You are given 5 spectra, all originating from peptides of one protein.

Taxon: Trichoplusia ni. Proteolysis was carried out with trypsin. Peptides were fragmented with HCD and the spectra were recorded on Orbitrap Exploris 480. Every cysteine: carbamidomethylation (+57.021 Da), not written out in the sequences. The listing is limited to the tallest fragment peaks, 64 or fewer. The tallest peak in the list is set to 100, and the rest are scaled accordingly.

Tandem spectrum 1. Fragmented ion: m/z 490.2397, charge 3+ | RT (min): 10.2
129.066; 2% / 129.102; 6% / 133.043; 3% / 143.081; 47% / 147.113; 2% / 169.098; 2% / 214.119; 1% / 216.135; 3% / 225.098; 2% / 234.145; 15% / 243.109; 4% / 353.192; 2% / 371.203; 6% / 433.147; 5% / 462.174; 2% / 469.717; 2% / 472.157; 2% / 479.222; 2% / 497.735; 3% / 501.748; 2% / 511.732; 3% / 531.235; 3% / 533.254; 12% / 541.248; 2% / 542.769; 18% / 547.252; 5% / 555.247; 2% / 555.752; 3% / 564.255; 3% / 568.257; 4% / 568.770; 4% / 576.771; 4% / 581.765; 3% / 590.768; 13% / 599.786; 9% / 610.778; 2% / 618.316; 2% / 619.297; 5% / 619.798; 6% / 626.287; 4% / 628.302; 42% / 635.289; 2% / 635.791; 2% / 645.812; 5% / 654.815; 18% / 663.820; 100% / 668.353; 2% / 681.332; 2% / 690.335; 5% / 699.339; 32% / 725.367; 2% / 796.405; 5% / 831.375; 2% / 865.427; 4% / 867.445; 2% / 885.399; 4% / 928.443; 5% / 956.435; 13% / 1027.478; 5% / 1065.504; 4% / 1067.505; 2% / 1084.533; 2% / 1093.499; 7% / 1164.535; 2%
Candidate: AAAGNPRATQCHSK [99%]
Fragment ions: int. AG 129.066 | y1-18 129.102 | immonium C(cam) 133.043 | b2 143.081 | y1 147.113 | b3 214.119 | y2-18 216.135 | int. HS 225.098 | y2 234.145 | int. AGN 243.109 | y3-18 353.192 | y3 371.203 | y4 531.235 | b11-17^2 541.248 | y9^2 542.769 | y10^2 599.786 | y11-18^2 619.297 | y11-18^2 M+1 619.798 | y11^2 628.302 | y12-18^2 654.815 | y12^2 663.820 | y13-18^2 690.335 | y13^2 699.339 | y7 831.375 | y9-17 1067.505 | y9 1084.533

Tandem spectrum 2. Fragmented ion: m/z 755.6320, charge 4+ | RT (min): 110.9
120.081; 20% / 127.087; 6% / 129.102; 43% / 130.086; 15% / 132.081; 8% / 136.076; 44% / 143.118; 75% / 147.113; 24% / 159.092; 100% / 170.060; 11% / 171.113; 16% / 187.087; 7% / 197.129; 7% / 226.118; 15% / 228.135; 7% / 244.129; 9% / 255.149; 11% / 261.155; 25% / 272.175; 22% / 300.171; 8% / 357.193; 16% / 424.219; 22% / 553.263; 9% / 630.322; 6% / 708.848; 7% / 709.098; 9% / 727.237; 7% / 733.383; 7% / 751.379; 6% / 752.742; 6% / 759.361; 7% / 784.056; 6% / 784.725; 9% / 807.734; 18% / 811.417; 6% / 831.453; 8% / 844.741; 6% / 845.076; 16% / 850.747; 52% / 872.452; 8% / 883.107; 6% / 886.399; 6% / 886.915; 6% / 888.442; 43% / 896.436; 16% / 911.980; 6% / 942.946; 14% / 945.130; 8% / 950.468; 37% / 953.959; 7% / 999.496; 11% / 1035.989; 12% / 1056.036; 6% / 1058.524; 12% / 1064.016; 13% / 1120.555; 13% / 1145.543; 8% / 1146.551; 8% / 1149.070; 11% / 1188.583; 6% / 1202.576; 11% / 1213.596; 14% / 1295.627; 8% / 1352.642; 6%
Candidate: GIWLEASRSLDYYMLRNGDLLEYNK [99%]
Fragment ions: y1-18 129.102 | y1-17 130.086 | immonium Y 136.076 | a2 143.118 | y1 147.113 | immonium W 159.092 | b2 171.113 | y2-17 244.129 | y2 261.155 | int. IW-28 272.175 | int. IW 300.171 | b3 357.193 | y3 424.219 | y4 553.263 | y12^2 733.383 | precursor-17^4 751.379 | y19^3 784.056 | y20^3 807.734 | y21^3 850.747 | y22^3 888.442 | y14^2 896.436 | y23^3 950.468 | y15^2 953.959 | y20-17^2 1202.576

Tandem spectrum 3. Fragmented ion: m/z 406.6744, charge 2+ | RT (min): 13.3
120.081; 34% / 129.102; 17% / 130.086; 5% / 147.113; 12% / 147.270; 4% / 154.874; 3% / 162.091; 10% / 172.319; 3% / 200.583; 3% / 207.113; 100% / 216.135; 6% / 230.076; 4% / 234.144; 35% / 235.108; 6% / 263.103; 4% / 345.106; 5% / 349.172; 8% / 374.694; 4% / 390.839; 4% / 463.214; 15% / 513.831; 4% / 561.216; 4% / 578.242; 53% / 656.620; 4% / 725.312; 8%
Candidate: SFDNDSK [99%]
Fragment ions: immonium F 120.081 | y1-18 129.102 | y1-17 130.086 | y1 147.113 | a2 207.113 | y2-18 216.135 | int. DN 230.076 | y2 234.144 | b2 235.108 | int. FD 263.103 | int. DND 345.106 | y3 349.172 | y4 463.214 | y5-17 561.216 | y5 578.242 | y6 725.312

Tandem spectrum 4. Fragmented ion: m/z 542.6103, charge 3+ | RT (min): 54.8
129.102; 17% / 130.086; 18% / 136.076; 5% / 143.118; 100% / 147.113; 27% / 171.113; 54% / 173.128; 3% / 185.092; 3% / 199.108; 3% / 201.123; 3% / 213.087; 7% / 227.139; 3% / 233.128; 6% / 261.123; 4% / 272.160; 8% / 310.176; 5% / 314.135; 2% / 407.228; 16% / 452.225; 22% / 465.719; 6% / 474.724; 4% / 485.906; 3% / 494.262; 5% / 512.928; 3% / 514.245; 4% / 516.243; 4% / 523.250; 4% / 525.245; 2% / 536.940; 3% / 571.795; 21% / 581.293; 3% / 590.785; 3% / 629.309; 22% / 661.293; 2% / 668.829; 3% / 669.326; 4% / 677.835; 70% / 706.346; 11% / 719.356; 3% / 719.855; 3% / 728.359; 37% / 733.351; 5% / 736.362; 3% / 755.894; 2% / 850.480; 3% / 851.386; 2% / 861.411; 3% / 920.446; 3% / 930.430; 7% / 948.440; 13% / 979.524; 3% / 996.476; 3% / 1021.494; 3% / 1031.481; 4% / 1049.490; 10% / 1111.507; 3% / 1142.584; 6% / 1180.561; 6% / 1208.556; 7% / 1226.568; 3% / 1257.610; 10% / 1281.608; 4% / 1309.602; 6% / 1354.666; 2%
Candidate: AVTPDYERISSPYK [99%]
Fragment ions: y1-18 129.102 | y1-17 130.086 | immonium Y 136.076 | a2 143.118 | y1 147.113 | b2 171.113 | int. VT-28 173.128 | int. SP 185.092 | int. TP 199.108 | int. VT 201.123 | int. PD 213.087 | int. PY-28 233.128 | int. PY 261.123 | b3 272.160 | y2 310.176 | int. TPD 314.135 | y3 407.228 | y11^3 452.225 | y12^3 485.906 | y4 494.262 | precursor-17^3 536.940 | y9^2 571.795 | y5 581.293 | y10^2 629.309 | int. PDYER 661.293 | y11-18^2 668.829 | y11-17^2 669.326 | y11^2 677.835 | y12-18^2 719.356 | y12-18^2 M+1 719.855 | y12^2 728.359 | y7 850.480 | y8 979.524 | y9 1142.584 | y10 1257.610 | y11 1354.666

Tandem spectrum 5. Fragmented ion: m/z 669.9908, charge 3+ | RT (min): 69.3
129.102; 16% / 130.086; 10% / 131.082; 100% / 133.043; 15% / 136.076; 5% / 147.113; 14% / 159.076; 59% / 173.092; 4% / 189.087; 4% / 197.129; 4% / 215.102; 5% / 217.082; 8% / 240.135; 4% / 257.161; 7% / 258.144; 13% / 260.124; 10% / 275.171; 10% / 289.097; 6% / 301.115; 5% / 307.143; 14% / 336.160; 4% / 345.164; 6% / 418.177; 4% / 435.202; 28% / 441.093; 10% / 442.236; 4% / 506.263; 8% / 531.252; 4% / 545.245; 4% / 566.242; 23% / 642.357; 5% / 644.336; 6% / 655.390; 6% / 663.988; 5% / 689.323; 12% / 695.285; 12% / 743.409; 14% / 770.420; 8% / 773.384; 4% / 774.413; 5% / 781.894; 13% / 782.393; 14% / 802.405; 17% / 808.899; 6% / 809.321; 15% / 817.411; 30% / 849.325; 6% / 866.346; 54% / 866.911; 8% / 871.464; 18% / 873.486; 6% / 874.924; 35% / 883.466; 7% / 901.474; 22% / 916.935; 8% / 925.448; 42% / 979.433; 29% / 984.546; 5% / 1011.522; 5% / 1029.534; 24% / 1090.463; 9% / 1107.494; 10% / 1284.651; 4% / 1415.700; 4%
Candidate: SATDASRLVQLGNEMCQK [99%]
Fragment ions: y1-18 129.102 | y1-17 130.086 | a2 131.082 | immonium C(cam) 133.043 | y1 147.113 | b2 159.076 | int. AT 173.092 | int. TD-28 189.087 | int. TD 217.082 | y2-18 257.161 | y2-17 258.144 | b3 260.124 | y2 275.171 | int. CQ 289.097 | int. GNE 301.115 | b7-18^2 336.160 | b7^2 345.164 | y3-17 418.177 | y3 435.202 | b9-18^2 442.236 | b10-18^2 506.263 | y9-18^2 545.245 | y4 566.242 | precursor-18^3 663.988 | b7 689.323 | y5 695.285 | y13-17^2 773.384 | a8 774.413 | y13^2 781.894 | y13^2 M+1 782.393 | b8 802.405 | y14-17^2 808.899 | y6 809.321 | y14^2 817.411 | y7-17 849.325 | y7 866.346 | y15^2 874.924 | b9-18 883.466 | b9 901.474 | y16-17^2 916.935 | y16^2 925.448 | y8 979.433 | b10-18 1011.522 | b10 1029.534 | y9-17 1090.463 | y9 1107.494

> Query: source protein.
Talin-1 isoform X1 (LOC113499982, A0A7E5W6Y1).